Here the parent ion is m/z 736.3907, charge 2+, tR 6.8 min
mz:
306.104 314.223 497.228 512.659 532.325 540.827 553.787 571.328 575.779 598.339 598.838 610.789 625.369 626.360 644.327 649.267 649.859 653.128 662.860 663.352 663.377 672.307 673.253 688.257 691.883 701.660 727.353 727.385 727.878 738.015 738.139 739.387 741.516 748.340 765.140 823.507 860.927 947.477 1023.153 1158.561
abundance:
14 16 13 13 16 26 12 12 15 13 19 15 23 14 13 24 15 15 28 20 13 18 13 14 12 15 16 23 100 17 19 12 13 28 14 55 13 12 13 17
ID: KGKPDVVVKEDEE (0.99)
Chemical formula: C63H106N16O24
Monoisotopic mass: 1470.7566 Da
Precursor mass error: +7.0 ppm
Intensity explained: 48%
Bonds covered: 7 of 12
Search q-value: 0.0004
Source protein: Acetyl-CoA acetyltransferase, mitochondrial (Acat1, Q8QZT1)
Protein positions: 240-252
Organism: Mus musculus
Observed mass: 1470.767 Da
Annotation: [(649.267, "y5"), (748.340, "y6"), (1158.561, "y10"), (314.223, "b3"), (625.369, "b6"), (823.507, "b8"), (540.827, "b10 2+"), (598.339, "b11 2+"), (662.860, "b12 2+"), (727.385, "precursor-H2O 2+"), (727.878, "precursor-NH3 2+"), (598.838, "b11 2+ iso1")]

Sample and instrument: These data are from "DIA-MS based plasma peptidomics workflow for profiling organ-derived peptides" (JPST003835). Organism(s): Mus musculus. Sample conditions: material: liver; extract: endogenous peptide extract. No protease was added before measurement. The instrument was timsTOF HT.